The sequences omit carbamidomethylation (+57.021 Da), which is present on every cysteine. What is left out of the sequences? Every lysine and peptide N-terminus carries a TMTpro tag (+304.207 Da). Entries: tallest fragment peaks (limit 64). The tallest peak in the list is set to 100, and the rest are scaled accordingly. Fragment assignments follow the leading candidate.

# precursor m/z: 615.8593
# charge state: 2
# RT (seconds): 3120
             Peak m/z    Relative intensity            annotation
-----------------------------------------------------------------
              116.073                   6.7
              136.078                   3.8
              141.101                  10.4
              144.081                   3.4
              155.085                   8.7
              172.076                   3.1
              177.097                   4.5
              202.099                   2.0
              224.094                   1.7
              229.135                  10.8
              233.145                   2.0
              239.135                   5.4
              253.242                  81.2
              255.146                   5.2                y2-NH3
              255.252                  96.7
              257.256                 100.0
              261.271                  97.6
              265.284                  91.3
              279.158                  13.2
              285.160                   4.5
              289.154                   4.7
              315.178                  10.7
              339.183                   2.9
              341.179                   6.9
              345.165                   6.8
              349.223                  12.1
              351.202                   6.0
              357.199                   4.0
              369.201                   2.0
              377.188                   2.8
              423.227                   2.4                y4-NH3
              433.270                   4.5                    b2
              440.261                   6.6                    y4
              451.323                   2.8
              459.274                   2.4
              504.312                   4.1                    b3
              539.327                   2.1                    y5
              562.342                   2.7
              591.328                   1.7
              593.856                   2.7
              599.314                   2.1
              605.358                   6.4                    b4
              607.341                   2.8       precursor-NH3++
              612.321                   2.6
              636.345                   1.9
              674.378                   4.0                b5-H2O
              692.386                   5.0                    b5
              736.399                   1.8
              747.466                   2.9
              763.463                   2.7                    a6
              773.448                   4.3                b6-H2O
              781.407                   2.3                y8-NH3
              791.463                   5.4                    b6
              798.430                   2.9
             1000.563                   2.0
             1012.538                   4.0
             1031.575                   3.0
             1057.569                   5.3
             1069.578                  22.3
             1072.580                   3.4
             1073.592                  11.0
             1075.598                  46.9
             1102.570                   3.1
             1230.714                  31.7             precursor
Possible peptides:
  GAATSVPAPR (0.90)
Mass error: -1.0 ppm
Intensity explained: 11%
Bond coverage: 5 of 9

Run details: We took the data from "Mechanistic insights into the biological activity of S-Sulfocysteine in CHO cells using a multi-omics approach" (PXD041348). The biological source of the sample is Cricetulus griseus. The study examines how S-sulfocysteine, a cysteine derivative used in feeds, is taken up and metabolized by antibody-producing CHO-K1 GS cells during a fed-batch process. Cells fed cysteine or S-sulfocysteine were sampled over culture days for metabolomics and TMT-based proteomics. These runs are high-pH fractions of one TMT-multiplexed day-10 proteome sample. Experimental condition: run type: fraction series; strain: CHO-K1 GS; material: cells; extract: tryptic peptides, high pH reversed-phase fraction; fraction: fraction 2. The protease here was trypsin. Data acquired on timsTOF Pro.